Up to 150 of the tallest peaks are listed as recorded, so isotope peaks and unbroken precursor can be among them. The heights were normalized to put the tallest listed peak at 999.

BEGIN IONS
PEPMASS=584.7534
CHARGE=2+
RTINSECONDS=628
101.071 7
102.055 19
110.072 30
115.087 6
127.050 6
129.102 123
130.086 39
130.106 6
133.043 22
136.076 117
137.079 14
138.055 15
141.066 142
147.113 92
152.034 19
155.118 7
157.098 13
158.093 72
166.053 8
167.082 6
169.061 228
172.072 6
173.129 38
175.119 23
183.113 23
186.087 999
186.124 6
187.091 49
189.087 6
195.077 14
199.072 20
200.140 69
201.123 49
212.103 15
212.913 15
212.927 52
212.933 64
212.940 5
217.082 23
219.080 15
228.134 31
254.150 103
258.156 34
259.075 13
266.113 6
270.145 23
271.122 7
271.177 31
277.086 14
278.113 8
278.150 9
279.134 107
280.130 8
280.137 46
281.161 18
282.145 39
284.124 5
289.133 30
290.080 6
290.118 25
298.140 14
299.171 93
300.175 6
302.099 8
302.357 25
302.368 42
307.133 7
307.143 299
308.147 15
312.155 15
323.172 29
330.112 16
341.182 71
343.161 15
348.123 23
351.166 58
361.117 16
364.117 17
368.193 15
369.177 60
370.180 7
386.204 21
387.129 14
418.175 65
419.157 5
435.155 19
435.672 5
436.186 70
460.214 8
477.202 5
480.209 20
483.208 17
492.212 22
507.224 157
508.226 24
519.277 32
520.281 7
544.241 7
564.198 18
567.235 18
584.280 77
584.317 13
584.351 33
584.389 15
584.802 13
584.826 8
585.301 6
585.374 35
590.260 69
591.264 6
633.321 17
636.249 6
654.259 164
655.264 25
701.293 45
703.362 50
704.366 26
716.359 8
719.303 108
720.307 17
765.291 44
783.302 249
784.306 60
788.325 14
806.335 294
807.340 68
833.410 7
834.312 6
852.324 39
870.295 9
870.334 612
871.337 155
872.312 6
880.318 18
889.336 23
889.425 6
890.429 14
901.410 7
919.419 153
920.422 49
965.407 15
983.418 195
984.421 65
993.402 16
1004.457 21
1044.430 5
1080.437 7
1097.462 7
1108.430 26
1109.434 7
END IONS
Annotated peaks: 147.11 y1+; 307.14 y2+; 436.19 y3+; 507.22 y4+; 654.26 y5+; 783.30 y6+; 870.33 y7+; 435.67 y7++; 983.42 y8+; 492.21 y8++; 1097.46 y9+; 186.09 b2+; 299.17 b3+; 386.20 b4+; 129.10 y1-H2O+; 130.09 y1-NH3+; 289.13 y2-H2O+; 290.12 y2-NH3+; 418.18 y3-H2O+; 419.16 y3-NH3+; 590.26 y5-CH4SO+; 636.25 y5-H2O+; 719.30 y6-CH4SO+; 765.29 y6-H2O+; 806.34 y7-CH4SO+; 852.32 y7-H2O+; 919.42 y8-CH4SO+; 965.41 y8-H2O+; 460.21 y8-CH4SO++; 483.21 y8-H2O++; 1080.44 y9-NH3+; 169.06 b2-NH3+; 281.16 b3-H2O+; 282.15 b3-NH3+; 368.19 b4-H2O+; 369.18 b4-NH3+; 158.09 a2+; 271.18 a3+; 173.13 int. LS-CO; 183.11 int. LS-H2O; 189.09 int. SE-CO; 199.07 int. SE-H2O; 200.14 int. NL-CO; 201.12 int. LS; 217.08 int. SE; 219.08 int. M[Oxidation]A; 228.13 int. NL; 259.08 int. EM[Oxidation]-H2O; 277.09 int. EM[Oxidation]; 290.08 int. EC[Carbamidomethyl]; 330.11 int. EM[Oxidation]A-H2O; 348.12 int. EM[Oxidation]A; 361.12 int. AEC[Carbamidomethyl]; 364.12 int. SEM[Oxidation]; 435.16 int. SEM[Oxidation]A; 477.20 int. LSEM[Oxidation]; 102.06 Imm-E; 133.04 Imm-C(cam); 130.11 y1-H2O+ isotope; 187.09 b2+ isotope; 300.18 b3+ isotope; 308.15 y2+ isotope; 370.18 b4-NH3+ isotope; 508.23 y4+ isotope; 591.26 y5-CH4SO+ isotope; 655.26 y5+ isotope; 720.31 y6-CH4SO+ isotope; 784.31 y6+ isotope; 807.34 y7-CH4SO+ isotope; 871.34 y7+ isotope; 920.42 y8-CH4SO+ isotope; 984.42 y8+ isotope
Call: ANLSEM[Oxidation]AEC[Carbamidomethyl]K (99%)
Molecular formula: C45H77N13O19S2; Explained intensity: 75%; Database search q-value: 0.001

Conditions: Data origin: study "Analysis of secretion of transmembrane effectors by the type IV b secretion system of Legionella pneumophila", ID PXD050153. The sample is from Legionella pneumophila. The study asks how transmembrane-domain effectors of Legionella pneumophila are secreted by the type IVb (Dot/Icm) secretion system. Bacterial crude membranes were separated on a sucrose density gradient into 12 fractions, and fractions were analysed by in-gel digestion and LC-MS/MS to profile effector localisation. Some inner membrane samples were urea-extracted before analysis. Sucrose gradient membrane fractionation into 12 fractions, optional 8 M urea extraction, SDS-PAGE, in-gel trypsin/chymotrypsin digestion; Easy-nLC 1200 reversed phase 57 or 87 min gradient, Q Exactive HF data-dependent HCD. Digestion was done with trypsin. The fragments were produced by HCD.